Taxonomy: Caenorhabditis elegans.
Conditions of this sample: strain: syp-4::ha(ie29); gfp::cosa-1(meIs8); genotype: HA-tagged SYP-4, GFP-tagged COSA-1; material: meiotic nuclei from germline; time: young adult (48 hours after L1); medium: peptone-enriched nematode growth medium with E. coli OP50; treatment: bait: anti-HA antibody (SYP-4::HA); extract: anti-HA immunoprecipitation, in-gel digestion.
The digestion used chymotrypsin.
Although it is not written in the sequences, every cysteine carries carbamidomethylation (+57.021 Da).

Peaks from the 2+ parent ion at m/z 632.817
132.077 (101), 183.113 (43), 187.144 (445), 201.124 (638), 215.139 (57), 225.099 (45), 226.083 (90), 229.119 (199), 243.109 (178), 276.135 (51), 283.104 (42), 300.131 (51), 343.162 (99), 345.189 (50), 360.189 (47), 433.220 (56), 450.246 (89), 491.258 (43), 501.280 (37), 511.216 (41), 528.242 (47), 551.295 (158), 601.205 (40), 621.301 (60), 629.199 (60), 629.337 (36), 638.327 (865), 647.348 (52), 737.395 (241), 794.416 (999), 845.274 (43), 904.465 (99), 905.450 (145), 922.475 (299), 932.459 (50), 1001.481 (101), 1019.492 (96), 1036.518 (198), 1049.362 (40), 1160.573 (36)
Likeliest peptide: DLNQGVSTRQF
Match confidence: confident
Not ruled out: -
PTMs: none
Formula: C53H85N17O19
Theoretical neutral mass: 1263.6208 Da
Share of listed intensity explained: 77%
Bond coverage: 7 of 10
From protein: Small ribosomal subunit protein RACK1 (rack-1, Q21215)
Position in protein: 97-107
Taxon: Caenorhabditis elegans
Neutral mass: 1263.619 Da
Residues the ladder does not order: D1-L2, R9-F11
Marked peaks: a2 = 201.124, b2 = 229.119, internal NQ = 243.109, y2-H2O = 276.135, internal NQG = 300.131, b3 = 343.162, internal STR = 345.189, y3-NH3 = 433.220, y3 = 450.246, b5-NH3 = 511.216, b5 = 528.242, y4 = 551.295, y5-NH3 = 621.301, y5 = 638.327, y6 = 737.395, y7 = 794.416, y8-H2O = 904.465, y8-NH3 = 905.450, y8 = 922.475, y9-NH3 = 1019.492, y9 = 1036.518